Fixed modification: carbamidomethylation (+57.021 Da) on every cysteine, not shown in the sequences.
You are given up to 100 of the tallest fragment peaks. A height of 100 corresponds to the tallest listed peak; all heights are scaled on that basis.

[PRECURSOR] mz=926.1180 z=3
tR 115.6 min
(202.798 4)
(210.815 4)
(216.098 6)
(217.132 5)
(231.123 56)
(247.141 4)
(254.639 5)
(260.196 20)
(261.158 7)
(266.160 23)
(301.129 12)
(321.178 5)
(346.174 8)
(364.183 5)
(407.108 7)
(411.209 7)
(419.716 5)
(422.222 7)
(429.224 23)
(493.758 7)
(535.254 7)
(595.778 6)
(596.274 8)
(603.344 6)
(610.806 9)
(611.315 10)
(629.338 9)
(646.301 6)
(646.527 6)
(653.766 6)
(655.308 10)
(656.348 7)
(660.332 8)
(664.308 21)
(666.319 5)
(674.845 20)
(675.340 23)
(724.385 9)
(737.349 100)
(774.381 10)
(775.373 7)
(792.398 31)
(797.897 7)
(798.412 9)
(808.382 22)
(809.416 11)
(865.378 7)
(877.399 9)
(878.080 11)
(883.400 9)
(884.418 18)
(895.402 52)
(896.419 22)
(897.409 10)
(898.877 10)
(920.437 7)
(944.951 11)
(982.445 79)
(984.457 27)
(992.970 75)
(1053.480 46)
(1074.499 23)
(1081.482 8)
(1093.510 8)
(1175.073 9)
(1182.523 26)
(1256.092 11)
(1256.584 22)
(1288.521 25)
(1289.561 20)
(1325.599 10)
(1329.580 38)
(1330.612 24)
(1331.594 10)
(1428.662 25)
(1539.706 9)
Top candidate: KHYTVYPPPHQVFTWTQMCDIK (prob. 99%)
Protein's organism: Homo sapiens | Observed mass: 2775.332 Da
Annotated peaks: y2 at 260.20; y4 at 535.25; y7 at 895.40; y8 at 1081.48; y9 at 1182.52; y10 at 1329.58; y11 at 1428.66; y16²⁺ at 992.97; y17²⁺ at 1074.50; y20²⁺ at 1256.09; b2 at 266.16; b3 at 429.22; b5 at 629.34; b6 at 792.40; b8²⁺ at 493.76; b10²⁺ at 610.81; b11²⁺ at 674.85; b12²⁺ at 724.39; b13²⁺ at 797.90; y7-H2O at 877.40; y12-NH3 at 1539.71; y16-NH3²⁺ at 984.46; b3-H2O at 411.21; b6-H2O at 774.38; b6-NH3 at 775.37; b11-NH3²⁺ at 666.32; precursor-NH3³⁺ at 920.44; internal-VF at 247.14; internal-HY at 301.13; internal-YTV-H2O at 346.17; internal-YTV at 364.18; internal-PPPHQV at 656.35; y20²⁺ iso1 at 1256.58

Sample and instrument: The specimen is from Homo sapiens. The sample: strain: K562; treatment: none (nuclear proteome); extract: nuclear extract, FASP digest; method: label-free, SAX fractionation; fraction: SAX pH 5. The digest was prepared with trypsin. Fragmentation was carried out by HCD.